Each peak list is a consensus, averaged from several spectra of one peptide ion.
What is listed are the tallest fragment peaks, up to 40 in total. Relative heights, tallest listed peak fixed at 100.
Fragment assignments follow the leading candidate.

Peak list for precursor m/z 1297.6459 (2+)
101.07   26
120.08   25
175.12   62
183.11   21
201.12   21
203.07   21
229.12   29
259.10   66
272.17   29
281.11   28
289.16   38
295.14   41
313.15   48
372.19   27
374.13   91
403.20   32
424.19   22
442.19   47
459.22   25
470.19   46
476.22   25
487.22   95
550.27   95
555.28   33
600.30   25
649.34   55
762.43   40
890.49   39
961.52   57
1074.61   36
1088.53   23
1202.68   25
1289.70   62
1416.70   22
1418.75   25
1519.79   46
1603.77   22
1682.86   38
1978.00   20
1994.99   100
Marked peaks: 175.12 (y1 +R) | 289.16 (y2 +N) | 403.20 (y3 +N) | 550.27 (y4 +F) | 649.34 (y5 +V) | 762.43 (y6 +L) | 890.49 (y7 +Q) | 961.52 (y8 +A) | 1074.61 (y9 +L) | 1202.68 (y10 +Q) | 1289.70 (y11 +S) | 1418.75 (y12 +E) | 1519.79 (y13 +T) | 1682.86 (y14 +Y) | 1994.99 (y17 +PSQ) | 229.12 (b2 +ID) | 487.22 (b5 +SGN) | 600.30 (b6 +I) | 470.19 (b5-NH3) | 201.12 (a2) | 459.22 (a5) | 203.07 (int. DS) | 259.10 (int. SGN) | 295.14 (int. PSQ-H2O) | 313.15 (int. PSQ) | 372.19 (int. SGNI) | 374.13 (int. DSGN) | 476.22 (int. PSQY) | 101.07 (imm. Q) | 120.08 (imm. F)
Ranking:
#1 IDSGNIPSQYTESQLAQLVFNNR 99%
Modified residues: none
Share of listed intensity explained: 84%
Bond coverage: 17 of 22
Protein: Peptide transporter CstA (cstA, P15078)
Order not fixed by the main ion series: I1-D2, S3-N5, P7-Q9

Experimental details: Source organism: Escherichia coli. Frag. method: HCD.